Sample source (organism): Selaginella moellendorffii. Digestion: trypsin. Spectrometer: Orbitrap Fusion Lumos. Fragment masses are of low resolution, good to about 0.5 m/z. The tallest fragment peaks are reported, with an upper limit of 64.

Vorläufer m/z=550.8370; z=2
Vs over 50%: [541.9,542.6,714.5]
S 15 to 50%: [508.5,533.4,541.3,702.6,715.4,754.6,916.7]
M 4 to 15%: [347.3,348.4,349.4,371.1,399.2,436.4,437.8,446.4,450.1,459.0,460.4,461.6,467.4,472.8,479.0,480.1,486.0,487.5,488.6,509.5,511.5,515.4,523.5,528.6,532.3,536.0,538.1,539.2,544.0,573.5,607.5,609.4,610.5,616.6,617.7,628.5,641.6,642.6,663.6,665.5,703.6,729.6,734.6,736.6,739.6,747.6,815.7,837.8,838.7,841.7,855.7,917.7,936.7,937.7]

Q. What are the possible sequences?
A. IATLELLTAR [99%]

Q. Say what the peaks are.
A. 347.3 -> y3, 459.0 -> y8++, 460.4 -> y4, 461.6 -> y4 iso1, 528.6 -> b5, 541.9 -> p-H2O++, 573.5 -> y5, 641.6 -> b6, 702.6 -> y6, 703.6 -> y6 iso1, 736.6 -> b7-H2O, 754.6 -> b7, 815.7 -> y7, 855.7 -> b8, 916.7 -> y8, 917.7 -> y8 iso1

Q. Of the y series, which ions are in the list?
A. y3, y4, y5, y6, y7 and y8.

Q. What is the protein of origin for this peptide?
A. Cytochrome P450-dependent monooxygenase (SELMODRAFT_236259, D8T6V3), residues 136 to 145; it is shared, with other genes numbering 5.